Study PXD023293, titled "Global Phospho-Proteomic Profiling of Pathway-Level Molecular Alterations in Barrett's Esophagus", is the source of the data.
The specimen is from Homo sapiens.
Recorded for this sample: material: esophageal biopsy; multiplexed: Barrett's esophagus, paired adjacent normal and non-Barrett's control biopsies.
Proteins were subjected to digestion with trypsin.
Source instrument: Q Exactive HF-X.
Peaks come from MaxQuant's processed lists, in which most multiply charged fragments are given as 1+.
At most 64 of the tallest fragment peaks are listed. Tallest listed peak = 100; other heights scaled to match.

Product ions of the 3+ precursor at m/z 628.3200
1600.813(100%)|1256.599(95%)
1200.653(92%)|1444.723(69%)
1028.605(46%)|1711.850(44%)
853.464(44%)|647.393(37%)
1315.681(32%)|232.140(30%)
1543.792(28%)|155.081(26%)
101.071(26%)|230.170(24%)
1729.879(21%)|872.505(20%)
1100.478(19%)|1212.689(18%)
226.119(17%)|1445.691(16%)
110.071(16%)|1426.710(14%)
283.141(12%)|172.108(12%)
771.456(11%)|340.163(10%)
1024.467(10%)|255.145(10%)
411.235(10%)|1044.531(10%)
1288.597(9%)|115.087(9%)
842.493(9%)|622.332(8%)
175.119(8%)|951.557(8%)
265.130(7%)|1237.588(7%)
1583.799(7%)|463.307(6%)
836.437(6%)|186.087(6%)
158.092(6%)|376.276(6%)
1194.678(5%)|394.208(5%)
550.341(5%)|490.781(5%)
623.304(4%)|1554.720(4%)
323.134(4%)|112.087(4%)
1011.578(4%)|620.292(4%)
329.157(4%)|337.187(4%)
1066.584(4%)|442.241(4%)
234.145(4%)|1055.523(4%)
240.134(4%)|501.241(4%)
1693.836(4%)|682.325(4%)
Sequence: GPQGVEDGDRPQPSSK(tmt) (confidence 0.99)
Mods: a TMT 6/10/11-plex tag on K16
Chemical formula: C75[13C]4H128N23[15N]O29
Precursor mass error: -0.1 ppm
Matched intensity: 60%
Backbone bonds with an ion: 12 of 15
Protein match: Corrinoid adenosyltransferase MMAB (MMAB, Q96EY8)
Position in protein: 36-51
Protein's organism: Homo sapiens
Observed mass: 1881.938 Da
Order not shown by the fragments: G1-P2, G8-D9, P11-Q12
Peak annotations: [(376.276, "y1"), (463.307, "y2"), (550.341, "y3"), (647.393, "y4"), (872.505, "y6"), (1028.605, "y7"), (1200.653, "y9"), (1315.681, "y10"), (1444.723, "y11"), (1543.792, "y12"), (1600.813, "y13"), (155.081, "b2"), (283.141, "b3"), (340.163, "b4"), (1011.578, "y7-NH3"), (1426.710, "y11-H2O"), (1583.799, "y13-NH3"), (1711.850, "y14-NH3"), (265.130, "b3-H2O"), (323.134, "b4-NH3"), (255.145, "a3"), (158.092, "int(QG-CO)"), (186.087, "int(QG)"), (226.119, "int(PQ)"), (329.157, "int(GDR)"), (101.071, "Imm-Q"), (112.087, "Imm-R-NH3"), (230.170, "intact tag")]